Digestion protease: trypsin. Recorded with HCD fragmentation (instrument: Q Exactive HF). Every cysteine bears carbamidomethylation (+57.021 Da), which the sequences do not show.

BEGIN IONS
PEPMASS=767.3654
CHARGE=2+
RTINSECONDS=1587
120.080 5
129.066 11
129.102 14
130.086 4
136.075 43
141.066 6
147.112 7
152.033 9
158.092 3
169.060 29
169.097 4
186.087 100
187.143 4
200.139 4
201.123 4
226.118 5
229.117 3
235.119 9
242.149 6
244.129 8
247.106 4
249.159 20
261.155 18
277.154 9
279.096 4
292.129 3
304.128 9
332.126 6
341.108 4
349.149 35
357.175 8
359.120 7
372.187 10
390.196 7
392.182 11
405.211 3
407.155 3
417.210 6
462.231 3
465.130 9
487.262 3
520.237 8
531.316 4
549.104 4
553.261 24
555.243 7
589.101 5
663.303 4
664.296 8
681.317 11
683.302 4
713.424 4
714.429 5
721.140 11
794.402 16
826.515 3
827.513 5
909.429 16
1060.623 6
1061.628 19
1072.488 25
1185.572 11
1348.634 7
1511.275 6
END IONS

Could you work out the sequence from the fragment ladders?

For precursor m/z 767.3654 and charge 2+: neutral mass 1532.716 Da.

y series read C-terminus first; origin at water plus a proton (19.018):
y1 147.112: +128.094 = K
y2 261.155: +114.043 = N
y3 390.196: +129.041 = E
y4 553.261: +163.065 = Y
y5 681.317: +128.056 = Q
y6 794.402: +113.085 = L/I
y7 909.429: +115.027 = D
y8 1072.488: +163.059 = Y
y9 1185.572: +113.084 = L/I
y10 1348.634: +163.062 = Y
Last y -> MH+ (whole peptide): 185.09 = tentatively A + N, or G + Q, order unknown

b-ion series, N-terminus onward, starting at 1.007 (a proton):
b2 186.087: +185.080 = tentatively A + N, or G + Q, order unknown
b3 349.149: +163.062 = Y
b4 462.231: +113.082 = L/I

These steps get as far as [185.080]YLYDLQYENK, leaving the gaps open. I and L are not distinguished.

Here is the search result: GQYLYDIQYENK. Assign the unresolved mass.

- GQ: calculated 185.080, observed 185.080
Its calculated mass is 1532.715 Da, and the precursor gives 1532.716.

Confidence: 99%
Annotation:
129.102  y1-H2O
130.086  y1-NH3
136.075  imm(Y)
147.112  y1
158.092  a2
169.060  b2-NH3
186.087  b2
201.123  internal-DI-CO
229.117  internal-DI
242.149  internal-IQ
244.129  y2-NH3
249.159  internal-YL-CO
261.155  y2
277.154  internal-YL
279.096  internal-YD
292.129  internal-QY
332.126  b3-NH3
349.149  b3
357.175  internal-DIQ
372.187  y3-H2O
390.196  y3
392.182  internal-LYD
405.211  internal-QYL
407.155  internal-YEN
462.231  b4
520.237  internal-YDIQ
553.261  y4
555.243  internal-YLYD
663.303  y5-H2O
664.296  y5-NH3
681.317  y5
794.402  y6
909.429  y7
1072.488  y8
1185.572  y9
1348.634  y10